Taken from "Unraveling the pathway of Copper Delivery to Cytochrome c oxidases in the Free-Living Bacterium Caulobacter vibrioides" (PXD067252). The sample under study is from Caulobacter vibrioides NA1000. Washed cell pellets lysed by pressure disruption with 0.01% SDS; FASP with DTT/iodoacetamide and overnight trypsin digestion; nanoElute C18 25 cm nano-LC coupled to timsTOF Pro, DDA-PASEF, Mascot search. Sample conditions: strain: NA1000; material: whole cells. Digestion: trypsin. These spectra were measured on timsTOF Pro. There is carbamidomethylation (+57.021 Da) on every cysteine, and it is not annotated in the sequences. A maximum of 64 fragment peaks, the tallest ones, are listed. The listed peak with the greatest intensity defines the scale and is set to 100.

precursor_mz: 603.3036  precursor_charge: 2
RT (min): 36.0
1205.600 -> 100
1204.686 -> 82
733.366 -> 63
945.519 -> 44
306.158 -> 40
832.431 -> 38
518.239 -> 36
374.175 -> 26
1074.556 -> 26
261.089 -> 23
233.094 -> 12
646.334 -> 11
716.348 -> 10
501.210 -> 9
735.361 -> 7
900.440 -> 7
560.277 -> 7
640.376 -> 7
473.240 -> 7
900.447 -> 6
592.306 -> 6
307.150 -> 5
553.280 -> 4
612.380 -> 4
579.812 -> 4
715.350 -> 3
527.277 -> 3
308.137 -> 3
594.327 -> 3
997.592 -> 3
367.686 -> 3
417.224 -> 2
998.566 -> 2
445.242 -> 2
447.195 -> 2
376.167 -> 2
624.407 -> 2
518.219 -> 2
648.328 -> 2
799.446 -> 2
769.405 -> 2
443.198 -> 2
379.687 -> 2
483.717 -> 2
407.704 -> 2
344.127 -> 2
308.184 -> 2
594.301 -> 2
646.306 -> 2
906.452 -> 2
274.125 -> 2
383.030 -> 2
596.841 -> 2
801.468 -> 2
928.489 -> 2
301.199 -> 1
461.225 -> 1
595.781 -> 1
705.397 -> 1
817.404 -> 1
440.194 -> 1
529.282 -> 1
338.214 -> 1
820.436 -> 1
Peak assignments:
- 306.158: y2 +MR
- 518.239: y4 +PD
- 646.334: y5 +K
- 733.366: y6 +S
- 832.431: y7 +V
- 945.519: y8 +I
- 1074.556: y9 +E
- 261.089: b2 +ME
- 374.175: b3 +I
- 473.240: b4 +V
- 560.277: b5 +S
- 900.447: b8 +KPD
- 501.210: y4-NH3
- 715.350: y6-H2O
- 716.348: y6-NH3
- 928.489: y8-NH3
- 233.094: a2
- 594.301: parent-H2O++
- 1205.600: parent
- 344.127: internal-PDM
Top hit: MEIVSKPDMR 99%
Organism: Caulobacter vibrioides
Residues whose order the peaks leave open: P7-D8, M9-R10